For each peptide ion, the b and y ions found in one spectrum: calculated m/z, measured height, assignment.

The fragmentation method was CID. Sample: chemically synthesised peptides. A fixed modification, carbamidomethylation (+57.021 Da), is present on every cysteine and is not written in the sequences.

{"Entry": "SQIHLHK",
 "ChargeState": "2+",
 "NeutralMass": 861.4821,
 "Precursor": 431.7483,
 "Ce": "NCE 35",
 "mzs": [647.399,216.098,716.384,534.315,579.325,397.256,466.241,284.172,329.182,147.113,388.232,358.696,324.203,290.166,775.457],
 "intensities": [100,92,78,71,45,32,32,27,20,16,13,9,6,1,1],
 "assignment": ["y5","b2","b6","y4","b5","y3","b4","y2","b3","y1","y6^2","b6^2","y5^2","b5^2","y6"]}

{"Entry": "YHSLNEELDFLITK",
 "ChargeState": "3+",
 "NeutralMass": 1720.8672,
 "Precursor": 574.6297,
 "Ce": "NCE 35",
 "mzs": [736.424,493.733,737.864,437.190,849.508,681.322,873.374,551.246,621.397,425.258,788.388,361.245,248.160,624.780,474.329,744.331,615.289,779.909,372.669,978.551,368.716,489.779,611.322,554.300,667.864,501.246,986.458,311.202,301.130,1101.485,711.380,1248.553,308.148,1361.637,388.162,1107.593,181.126,251.126],
 "intensities": [100,93,62,44,42,32,30,29,29,27,25,16,16,15,13,10,8,8,6,4,4,3,3,3,2,2,2,1,1,1,1,1,1,1,1,1,1,1],
 "assignment": ["y6","b8^2","b12^2","b7^2","y7","b11^2","b7","b9^2","y5","y7^2","b13^2","y3","y2","b10^2","y4","b6","b5","y13^2","b6^2","y8","y6^2","y8^2","y10^2","y9^2","y11^2","b4","b8","y5^2","b2","b9","y12^2","b10","b5^2","b11","b3","y9","y3^2","b4^2"]}

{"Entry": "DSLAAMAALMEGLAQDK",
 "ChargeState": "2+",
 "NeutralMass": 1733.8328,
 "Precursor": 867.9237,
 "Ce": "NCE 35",
 "mzs": [631.341,1274.612,1345.649,461.235,891.424,1104.506,760.384,844.423,1004.508,975.464,1161.528,1075.545,574.320,390.198,731.339,1473.708,1146.582,660.302,1277.623,262.140,1348.660,1588.734,589.265,458.225,387.187,1419.697,766.894,316.150,573.795,710.352,810.410,674.834,639.315,446.216,1532.781],
 "intensities": [100,85,79,78,75,67,61,55,44,43,42,38,34,30,27,24,24,15,15,10,8,8,7,5,2,2,1,1,1,1,1,1,1,1,1],
 "assignment": ["y6","b13","b14","y4","y8","b11","y7","b9","y9","b10","b12","y10","y5","y3","b8","b15","y11","b7","y12","y2","y13","b16","b6","b5","b4","y14","y15^2","b3","y11^2","y14^2","y16^2","y13^2","y12^2","y8^2","y15"]}

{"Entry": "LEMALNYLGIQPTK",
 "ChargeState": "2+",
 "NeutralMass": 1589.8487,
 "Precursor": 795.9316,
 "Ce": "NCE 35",
 "mzs": [643.377,1033.568,1118.591,345.213,1246.650,756.461,473.272,919.525,1146.652,674.868,948.486,1217.689,835.402,586.356,558.296,1005.507,1348.729,445.212,672.339,1444.750,374.174,243.134,739.390,248.160,609.348,573.830,1343.703,517.287,460.266,1477.772],
 "intensities": [100,73,60,60,57,56,50,39,29,29,29,18,18,17,15,14,12,12,10,8,6,6,4,3,2,1,1,1,1,1],
 "assignment": ["y6","y9","b10","y3","b11","y7","y4","y8","y10","y12^2","b8","y11","b7","y5","b5","b9","y12","b4","b6","b13","b3","b2","y13^2","y2","y11^2","y10^2","b12","y9^2","y8^2","y13"]}